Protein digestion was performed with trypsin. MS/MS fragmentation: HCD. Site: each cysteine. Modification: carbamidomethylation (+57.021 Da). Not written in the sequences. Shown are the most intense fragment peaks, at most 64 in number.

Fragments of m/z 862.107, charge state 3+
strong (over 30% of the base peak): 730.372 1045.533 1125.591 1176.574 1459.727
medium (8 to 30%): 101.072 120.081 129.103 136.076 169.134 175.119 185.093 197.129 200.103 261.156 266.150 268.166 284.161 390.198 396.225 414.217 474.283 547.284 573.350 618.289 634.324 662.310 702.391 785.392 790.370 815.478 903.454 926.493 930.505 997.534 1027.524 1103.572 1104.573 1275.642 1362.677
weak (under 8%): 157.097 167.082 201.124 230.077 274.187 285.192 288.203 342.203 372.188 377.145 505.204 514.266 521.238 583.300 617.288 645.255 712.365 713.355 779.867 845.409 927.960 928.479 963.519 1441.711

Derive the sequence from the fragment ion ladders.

With a charge of 3+, the precursor at m/z 862.107 amounts to 2583.299 Da as a neutral molecule.

Take water plus a proton (19.018) as the start and read the y series from the C-terminus:
y1 175.119: +156.101 = R
y2 288.203: +113.084 = L/I
y3 474.283: +186.080 = W
y4 573.350: +99.067 = V
y5 702.391: +129.041 = E
y6 815.478: +113.087 = L/I
y7 930.505: +115.027 = D
y8 1045.533: +115.028 = D
y9 1176.574: +131.041 = M
y10 1275.642: +99.068 = V
y11 1362.677: +87.035 = S
y12 1459.727: +97.050 = P
MH+ - last y ion: 1124.58 = a gap (residues unknown)

b-ion ladder, read starting at the N-terminus, from a single proton (1.007):
b(n) 617.288: +616.281 = a gap (residues unknown)
b(n) 730.372: +113.084 = L/I
b(n) 926.493: +196.121 = perhaps P + V (order unknown)
b(n) 997.534: +71.041 = A
b(n) 1125.591: +128.057 = Q

Partial sequence: {616.281}L{196.121}AQPSVMDDLEVWLR. Mass does not tell L from I, so L stands for either.

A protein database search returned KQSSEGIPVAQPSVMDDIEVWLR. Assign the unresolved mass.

Gap 616.281 -> KQSSEG (616.282)
Gap 196.121 -> PV (196.121)
Peptide mass: 2583.300 Da (calculated).

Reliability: very strong
Peak labels:
m/z 175.12: y(1) +R
m/z 288.20: y(2) +L
m/z 474.28: y(3) +W
m/z 573.35: y(4) +V
m/z 702.39: y(5) +E
m/z 815.48: y(6) +I
m/z 930.51: y(7) +D
m/z 1045.53: y(8) +D
m/z 1176.57: y(9) +M
m/z 1275.64: y(10) +V
m/z 1362.68: y(11) +S
m/z 1459.73: y(12) +P
m/z 617.29: b(6)
m/z 730.37: b(7) +I
m/z 414.22: b(8)++ +P
m/z 926.49: b(9) +V
m/z 997.53: b(10) +A
m/z 1125.59: b(11) +Q
m/z 1027.52: y(8)-H2O
m/z 514.27: y(8)-H2O++
m/z 1441.71: y(12)-H2O
m/z 785.39: y(13)-H2O++
m/z 712.37: b(7)-H2O
m/z 157.10: int PS-CO
m/z 167.08: int PS-H2O
m/z 169.13: int PV-CO
m/z 185.09: int PS
m/z 197.13: int PV
m/z 200.10: int AQ
m/z 266.15: int PSV-H2O
m/z 268.17: int GIP
m/z 284.16: int PSV
m/z 342.20: int IEV
m/z 396.23: int PVAQ
m/z 645.26: int PSVMDD
m/z 101.07: imm(Q)